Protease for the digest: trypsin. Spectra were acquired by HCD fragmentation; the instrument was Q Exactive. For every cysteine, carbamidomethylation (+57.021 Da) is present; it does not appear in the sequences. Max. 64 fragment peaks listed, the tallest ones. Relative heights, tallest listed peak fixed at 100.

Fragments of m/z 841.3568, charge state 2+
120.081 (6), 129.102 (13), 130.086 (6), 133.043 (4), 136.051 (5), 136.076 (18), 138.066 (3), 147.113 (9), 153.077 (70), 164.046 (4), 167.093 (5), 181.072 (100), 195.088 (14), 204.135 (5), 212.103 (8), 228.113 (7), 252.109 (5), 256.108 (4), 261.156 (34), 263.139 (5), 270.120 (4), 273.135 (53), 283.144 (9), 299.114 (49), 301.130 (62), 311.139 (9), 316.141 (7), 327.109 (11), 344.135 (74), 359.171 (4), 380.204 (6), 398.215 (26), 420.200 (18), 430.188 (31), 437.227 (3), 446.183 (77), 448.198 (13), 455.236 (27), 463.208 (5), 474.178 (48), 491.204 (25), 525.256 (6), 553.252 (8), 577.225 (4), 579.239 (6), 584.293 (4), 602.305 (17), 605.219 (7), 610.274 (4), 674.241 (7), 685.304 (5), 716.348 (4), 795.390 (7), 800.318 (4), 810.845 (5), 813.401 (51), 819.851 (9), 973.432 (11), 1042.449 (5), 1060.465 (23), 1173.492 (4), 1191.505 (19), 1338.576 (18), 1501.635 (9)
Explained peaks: b1 = 181.07 | b2 = 344.14 | a1 = 153.08 | y8 = 813.40 | y3 = 261.16 | y5 = 455.24 | y4 = 398.22 | b3 = 491.20 | y10 = 1060.47 | y11 = 1191.51 | y12 = 1338.58 | imm(Y) = 136.08 | y6 = 602.31 | int. GH = 195.09 | y1-H2O = 129.10 | y9 = 973.43 | y13 = 1501.64 | int. YF-CO = 283.14 | y1 = 147.11 | int. YF = 311.14 | int. PNFGH = 553.25 | int. PN = 212.10 | a2 = 316.14 | y1-NH3 = 130.09 | y4-H2O = 380.20 | imm(F) = 120.08 | int. GHG = 252.11 | y2 = 204.14 | y10-H2O = 1042.45 | int. GH-CO = 167.09 | a3 = 463.21 | int. PNFGHG = 610.27 | y7 = 716.35 | y11-H2O = 1173.49 | imm(C(cam)) = 133.04 | int. PNF = 359.17
Call: [Carbamyl]-HYFMSCPNFGHGGK
Match confidence: 90%
Other contenders: nothing close
Molecular formula: C74H100N22O20S2; Calculated monoisotopic mass: 1680.6926 Da; Precursor error: +3.9 ppm; Matched intensity: 59%; Bond coverage: 13 of 13; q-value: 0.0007; Order not fixed by the main ion series: none